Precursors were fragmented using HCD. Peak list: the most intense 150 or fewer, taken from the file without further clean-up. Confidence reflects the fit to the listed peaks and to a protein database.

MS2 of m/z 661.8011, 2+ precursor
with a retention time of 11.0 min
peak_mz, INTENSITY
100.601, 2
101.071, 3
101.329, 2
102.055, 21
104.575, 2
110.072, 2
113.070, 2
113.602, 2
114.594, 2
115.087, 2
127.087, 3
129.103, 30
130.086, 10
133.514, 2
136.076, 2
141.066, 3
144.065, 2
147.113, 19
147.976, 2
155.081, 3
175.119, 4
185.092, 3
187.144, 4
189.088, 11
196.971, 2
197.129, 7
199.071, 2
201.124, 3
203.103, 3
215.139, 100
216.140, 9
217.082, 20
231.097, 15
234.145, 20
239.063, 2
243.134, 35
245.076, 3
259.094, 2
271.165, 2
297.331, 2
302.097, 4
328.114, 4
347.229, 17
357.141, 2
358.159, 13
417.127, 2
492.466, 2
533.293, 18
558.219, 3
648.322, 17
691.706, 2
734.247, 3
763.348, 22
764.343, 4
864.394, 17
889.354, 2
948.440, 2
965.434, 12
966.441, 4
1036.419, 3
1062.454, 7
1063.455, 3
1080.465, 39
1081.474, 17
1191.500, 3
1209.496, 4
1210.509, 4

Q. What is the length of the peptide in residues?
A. Length: 12 residues.

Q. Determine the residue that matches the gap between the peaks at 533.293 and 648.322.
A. The peaks are 115.029 apart, matching aspartate (D) with residue mass 115.027.

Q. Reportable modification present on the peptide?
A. No, nothing to report.

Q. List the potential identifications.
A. LEDTTDDGELSK - 99%

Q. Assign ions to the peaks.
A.
m/z 215.139: a2
m/z 1080.465: y10
m/z 243.134: b2
m/z 129.103: y1-H2O
m/z 763.348: y7
m/z 102.055: imm(E)
m/z 217.082: int DT
m/z 234.145: y2
m/z 147.113: y1
m/z 533.293: y5
m/z 1081.474: y10 13C
m/z 864.394: y8
m/z 347.229: y3
m/z 648.322: y6
m/z 358.159: b3
m/z 965.434: y9
m/z 189.088: int DT-CO
m/z 130.086: y1-NH3
m/z 216.140: a2 13C
m/z 1062.454: y10-H2O
m/z 302.097: int DGE
m/z 966.441: y9 13C
m/z 245.076: int ED
m/z 203.103: int TT
m/z 1191.500: y11-H2O
m/z 1063.455: y10-H2O 13C
m/z 185.092: int TT-H2O
m/z 201.124: int LS
m/z 417.127: int DDGE
m/z 199.071: int DT-H2O

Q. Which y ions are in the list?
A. y1, y2, y3, y5, y6, y7, y8, y9 and y10.

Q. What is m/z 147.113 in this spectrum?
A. m/z 147.113 = y1; the last residue (K), charge 1+.

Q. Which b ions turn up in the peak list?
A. b2 and b3.

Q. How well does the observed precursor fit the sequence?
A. The calculated value is m/z 661.8015, and the resulting error is -0.7 ppm.